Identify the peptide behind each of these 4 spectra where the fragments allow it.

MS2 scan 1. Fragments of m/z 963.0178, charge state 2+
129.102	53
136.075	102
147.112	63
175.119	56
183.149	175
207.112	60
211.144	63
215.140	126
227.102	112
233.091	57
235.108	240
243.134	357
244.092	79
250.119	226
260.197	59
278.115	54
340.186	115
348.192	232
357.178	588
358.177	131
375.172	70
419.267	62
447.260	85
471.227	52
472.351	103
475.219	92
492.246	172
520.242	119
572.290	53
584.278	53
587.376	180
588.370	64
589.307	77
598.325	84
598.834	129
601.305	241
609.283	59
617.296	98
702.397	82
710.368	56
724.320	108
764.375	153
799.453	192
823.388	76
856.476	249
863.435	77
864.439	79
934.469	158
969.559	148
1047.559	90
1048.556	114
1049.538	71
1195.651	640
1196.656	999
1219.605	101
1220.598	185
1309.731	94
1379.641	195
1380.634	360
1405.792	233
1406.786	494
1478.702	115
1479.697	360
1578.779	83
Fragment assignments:
147.112 → y1 +K
260.197 → y2 +L
472.351 → y4 +VL
587.376 → y5 +D
702.397 → y6 +N[+0.9840]
799.453 → y7 +P
856.476 → y8 +G
969.559 → y9 +L
1195.651 → y11 +PE
598.325 → y11++
1405.792 → y13 +PI
243.134 → b2 +LE
357.178 → b3 +N
520.242 → b4 +Y
617.296 → b5 +P
129.102 → y1-H2O
215.140 → a2
492.246 → a4
340.186 → internal IPE
609.283 → internal PELGPN[+0.9840]
136.075 → immonium Y
Best match: LENYPIPELGPN[+0.9840]DVLLK
P(correct): 99%
Mass error: +0.9 ppm; From protein: Sorbitol dehydrogenase (Sord, Q64442); Organism: Mus musculus; Measured neutral mass: 1924.021 Da; Residues the ladder does not order: L1-E2, P7-E8, V14-L15

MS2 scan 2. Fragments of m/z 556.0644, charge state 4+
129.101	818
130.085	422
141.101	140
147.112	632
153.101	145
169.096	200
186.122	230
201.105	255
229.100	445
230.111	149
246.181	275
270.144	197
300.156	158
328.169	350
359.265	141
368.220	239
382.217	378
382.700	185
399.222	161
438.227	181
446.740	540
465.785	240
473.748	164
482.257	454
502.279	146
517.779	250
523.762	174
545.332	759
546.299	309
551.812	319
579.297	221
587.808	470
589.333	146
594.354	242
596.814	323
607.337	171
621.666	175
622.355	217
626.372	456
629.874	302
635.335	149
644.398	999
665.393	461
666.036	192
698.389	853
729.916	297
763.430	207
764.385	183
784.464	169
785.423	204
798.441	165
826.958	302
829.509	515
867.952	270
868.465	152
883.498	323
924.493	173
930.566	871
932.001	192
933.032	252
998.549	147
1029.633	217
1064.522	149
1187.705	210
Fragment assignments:
147.112 → y1 +K
246.181 → y2 +V
359.265 → y3 +L
545.332 → y5 +GE
644.398 → y6 +V
829.509 → y7 +K[+57.0215]
930.566 → y8 +T
465.785 → y8++
1029.633 → y9 +V
1187.705 → y11 +GT
594.354 → y11++
629.874 → y12++ +A
665.393 → y13++ +A
729.916 → y14++ +E
798.441 → y15++ +H
826.958 → y16++ +G
883.498 → y17++ +L
589.333 → y17+++
933.032 → y18++ +V
622.355 → y18+++
998.549 → y19++ +M
666.036 → y19+++
698.389 → y20+++ +P
626.372 → b6
763.430 → b7 +H
382.217 → b7++
446.740 → b8++ +E
482.257 → b9++ +A
517.779 → b10++ +A
596.814 → b12++ +GT
932.001 → b18++
621.666 → b18+++
129.101 → y1-H2O
130.085 → y1-NH3
438.227 → b8-NH3++
473.748 → b9-NH3++
587.808 → b12-H2O++
551.812 → prec-NH3++++
201.105 → internal PM-CO
229.100 → internal PM
300.156 → internal GEL
328.169 → internal PMV
399.222 → internal VGEL
635.335 → internal PMVLGH
Best match: KPMVLGHEAAGTVTK[+57.0215]VGELVK
P(correct): 90%
Mass error: -0.7 ppm; From protein: Sorbitol dehydrogenase (Sord, Q64442); Organism: Mus musculus; Measured neutral mass: 2220.228 Da; Residues the ladder does not order: G11-T12, G17-E18

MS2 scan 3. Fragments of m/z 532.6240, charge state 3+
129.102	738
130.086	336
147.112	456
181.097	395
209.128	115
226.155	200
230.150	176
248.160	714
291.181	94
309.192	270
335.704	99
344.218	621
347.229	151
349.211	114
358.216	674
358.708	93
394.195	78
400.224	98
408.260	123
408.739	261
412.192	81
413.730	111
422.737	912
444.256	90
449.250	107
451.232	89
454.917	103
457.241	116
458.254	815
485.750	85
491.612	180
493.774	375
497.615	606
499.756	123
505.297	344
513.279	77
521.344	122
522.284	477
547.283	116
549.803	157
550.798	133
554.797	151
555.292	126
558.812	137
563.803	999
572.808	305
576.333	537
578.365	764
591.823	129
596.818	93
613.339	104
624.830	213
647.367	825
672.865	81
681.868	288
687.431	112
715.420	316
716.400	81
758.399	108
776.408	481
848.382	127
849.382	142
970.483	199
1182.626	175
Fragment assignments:
147.112 → y1 +K
248.160 → y2 +T
347.229 → y3 +V
505.297 → y5 +GT
576.333 → y6 +A
647.367 → y7 +A
776.408 → y8 +E
457.241 → y9++ +H
970.483 → y10 +G
485.750 → y10++
1182.626 → y12 +VL
591.823 → y12++
513.279 → b4
129.102 → y1-H2O
130.086 → y1-NH3
230.150 → y2-H2O
758.399 → y8-H2O
Best match: K[+57.0215]PMVLGHEAAGTVTK
P(correct): 50%
Alternative assignments: KPM[+57.0215]VLGHEAAGTVTK [30%]; [+57.0215]-KPMVLGHEAAGTVTK [5%]
Too few site-determining ions to place the modification firmly.
From protein: Sorbitol dehydrogenase (Sord, Q64442); Organism: Mus musculus; Measured neutral mass: 1594.850 Da

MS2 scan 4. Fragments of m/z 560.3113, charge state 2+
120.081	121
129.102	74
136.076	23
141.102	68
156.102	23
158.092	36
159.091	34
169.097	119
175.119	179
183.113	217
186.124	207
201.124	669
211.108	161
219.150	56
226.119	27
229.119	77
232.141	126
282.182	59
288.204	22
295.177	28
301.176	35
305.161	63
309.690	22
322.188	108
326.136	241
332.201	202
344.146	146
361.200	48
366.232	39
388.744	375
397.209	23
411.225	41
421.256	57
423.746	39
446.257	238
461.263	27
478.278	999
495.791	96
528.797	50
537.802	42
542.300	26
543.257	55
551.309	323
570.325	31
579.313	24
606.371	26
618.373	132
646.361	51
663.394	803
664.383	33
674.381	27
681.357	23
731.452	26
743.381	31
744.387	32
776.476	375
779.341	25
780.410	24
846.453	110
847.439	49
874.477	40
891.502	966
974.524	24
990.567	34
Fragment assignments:
175.119 → y1 +R
322.188 → y2 +F
421.256 → y3 +V
478.278 → y4 +G
663.394 → y5 +K[+57.0215]
332.201 → y5++
776.476 → y6 +I
388.744 → y6++
891.502 → y7 +D
446.257 → y7++
990.567 → y8 +V
495.791 → y8++
229.119 → b2 +EV
344.146 → b3 +D
158.092 → y1-NH3
305.161 → y2-NH3
874.477 → y7-NH3
211.108 → b2-H2O
326.136 → b3-H2O
681.357 → b6-H2O
201.124 → a2
551.309 → prec-H2O++
120.081 → immonium F
Best match: EVDIK[+57.0215]GVFR
P(correct): 90%
Mass error: -0.3 ppm; From protein: Sorbitol dehydrogenase (Sord, Q64442); Organism: Mus musculus; Measured neutral mass: 1118.608 Da; Residues the ladder does not order: none

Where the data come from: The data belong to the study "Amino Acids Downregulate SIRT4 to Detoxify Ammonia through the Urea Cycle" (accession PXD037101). Species sampled: Mus musculus. The proteins were cleaved with trypsin. Note that the data were acquired on Orbitrap Fusion Lumos with HCD fragmentation.